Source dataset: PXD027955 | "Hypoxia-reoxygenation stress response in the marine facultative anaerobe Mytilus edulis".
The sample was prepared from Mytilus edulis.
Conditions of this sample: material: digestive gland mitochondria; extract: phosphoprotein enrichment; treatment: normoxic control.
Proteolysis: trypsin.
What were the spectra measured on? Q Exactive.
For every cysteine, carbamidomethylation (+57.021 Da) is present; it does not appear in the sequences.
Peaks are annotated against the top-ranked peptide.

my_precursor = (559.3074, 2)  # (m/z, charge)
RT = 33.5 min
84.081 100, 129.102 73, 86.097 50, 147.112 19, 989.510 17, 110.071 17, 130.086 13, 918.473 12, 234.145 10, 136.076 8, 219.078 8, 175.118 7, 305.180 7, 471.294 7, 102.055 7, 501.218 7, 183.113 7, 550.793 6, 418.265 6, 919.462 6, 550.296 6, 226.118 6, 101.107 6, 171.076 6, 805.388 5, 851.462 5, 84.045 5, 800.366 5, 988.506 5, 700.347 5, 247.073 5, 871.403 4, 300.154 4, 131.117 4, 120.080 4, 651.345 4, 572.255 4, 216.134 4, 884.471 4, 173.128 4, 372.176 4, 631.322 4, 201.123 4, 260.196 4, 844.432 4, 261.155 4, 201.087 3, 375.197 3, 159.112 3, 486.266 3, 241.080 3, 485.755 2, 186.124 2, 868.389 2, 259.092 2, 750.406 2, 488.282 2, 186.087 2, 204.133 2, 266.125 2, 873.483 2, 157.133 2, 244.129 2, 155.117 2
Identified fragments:
| m/z | ion |
|---|---|
| 147.11 | y1 |
| 234.15 | y2 |
| 305.18 | y3 |
| 418.27 | y4 |
| 805.39 | y7 |
| 918.47 | y8 |
| 989.51 | y9 |
| 700.35 | b6 |
| 884.47 | b8 |
| 129.10 | y1-H2O |
| 130.09 | y1-NH3 |
| 216.13 | y2-H2O |
| 183.11 | b2-NH3 |
| 101.11 | a1 |
| 550.30 | precursor-H2O++ |
| 550.79 | precursor-NH3++ |
| 372.18 | LEE internal |
| 501.22 | LEEE internal |
| 84.05 | immonium E-H2O |
| 84.08 | immonium K-NH3 |
| 86.10 | immonium L/I |
| 102.06 | immonium E |
Proposed peptide: KALEEEIASK
Conf.: 99%
Formula: C48H84N12O18
Error: -2.2 ppm
Bond coverage: 7 of 9
Protein match: Ras GTPase-activating-like protein IQGAP1,Ras GTPase-activating-like protein IQGAP3,Ras GTPase-activating-like protein IQGAP2 (MEDL_30399, A0A8S3S8P5)
Protein's organism: Mytilus edulis
Stretches of unproven order: none